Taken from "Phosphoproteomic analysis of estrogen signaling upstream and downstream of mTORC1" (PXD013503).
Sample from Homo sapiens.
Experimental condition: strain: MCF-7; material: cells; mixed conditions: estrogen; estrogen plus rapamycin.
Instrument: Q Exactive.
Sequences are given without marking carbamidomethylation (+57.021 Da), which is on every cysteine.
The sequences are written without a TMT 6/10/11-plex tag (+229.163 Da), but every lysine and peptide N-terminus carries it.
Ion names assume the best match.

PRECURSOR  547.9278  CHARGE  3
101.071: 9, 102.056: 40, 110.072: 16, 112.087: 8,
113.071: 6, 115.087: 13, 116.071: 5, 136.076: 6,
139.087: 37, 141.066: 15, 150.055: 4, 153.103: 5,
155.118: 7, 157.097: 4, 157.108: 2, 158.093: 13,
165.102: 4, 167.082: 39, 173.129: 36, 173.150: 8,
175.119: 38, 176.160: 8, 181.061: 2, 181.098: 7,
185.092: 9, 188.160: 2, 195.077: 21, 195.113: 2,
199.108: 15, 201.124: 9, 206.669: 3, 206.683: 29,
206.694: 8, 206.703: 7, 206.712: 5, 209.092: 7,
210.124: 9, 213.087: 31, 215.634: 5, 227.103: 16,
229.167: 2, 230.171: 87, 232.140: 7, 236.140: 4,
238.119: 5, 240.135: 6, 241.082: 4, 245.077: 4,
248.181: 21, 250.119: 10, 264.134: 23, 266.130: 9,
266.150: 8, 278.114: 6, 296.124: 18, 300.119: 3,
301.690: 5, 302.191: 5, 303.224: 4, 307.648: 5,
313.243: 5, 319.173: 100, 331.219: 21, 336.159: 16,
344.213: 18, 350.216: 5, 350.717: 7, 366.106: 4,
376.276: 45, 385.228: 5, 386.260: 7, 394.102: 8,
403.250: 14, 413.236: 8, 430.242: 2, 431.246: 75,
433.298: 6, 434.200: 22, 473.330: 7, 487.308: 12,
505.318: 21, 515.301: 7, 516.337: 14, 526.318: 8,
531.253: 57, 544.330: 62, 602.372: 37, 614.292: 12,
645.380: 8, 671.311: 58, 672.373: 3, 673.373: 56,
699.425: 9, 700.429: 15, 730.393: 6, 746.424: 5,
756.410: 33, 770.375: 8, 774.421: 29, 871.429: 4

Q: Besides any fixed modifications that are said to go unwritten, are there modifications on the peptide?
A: Yes, modified as follows: phosphorylation on T8.

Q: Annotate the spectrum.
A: 175.12 [y1], 232.14 [y2], 319.17 [y3], 434.20 [y4], 531.25 [y5], 266.13 [y5++], 344.21 [b1], 431.25 [b2], 544.33 [b3], 673.37 [b4], 774.42 [b5], 157.11 [y1-H2O], 158.09 [y1-NH3], 209.09 [y4-NH3++], 614.29 [y6-H3PO4], 307.65 [y6-H3PO4++], 671.31 [y7-H3PO4], 336.16 [y7-H3PO4++], 770.38 [y8-H3PO4], 871.43 [y9-H3PO4], 413.24 [b2-H2O], 526.32 [b3-H2O], 756.41 [b5-H2O], 403.25 [a2], 516.34 [a3], 645.38 [a4], 746.42 [a5], 157.10 [int VG], 173.13 [int SL-CO], 185.09 [int PD-CO], 201.12 [int SL], 213.09 [int PD], 300.12 [int PDS], 394.10 [int T(+79.97)PD], 102.06 [Imm-E], 112.09 [Imm-R-NH3], 230.17 [whole tag]

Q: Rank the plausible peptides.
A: NSLETVGT(+79.97)PDSGR
Confidence: 99%

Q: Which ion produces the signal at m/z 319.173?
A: The peak at m/z 319.173 belongs to y3, i.e. the last 3 residues (SGR), charge 1+.

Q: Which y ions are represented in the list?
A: y1, y2, y3, y4 and y5.

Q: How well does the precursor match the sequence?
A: With a calculated m/z of 547.9276, the error comes to +0.4 ppm.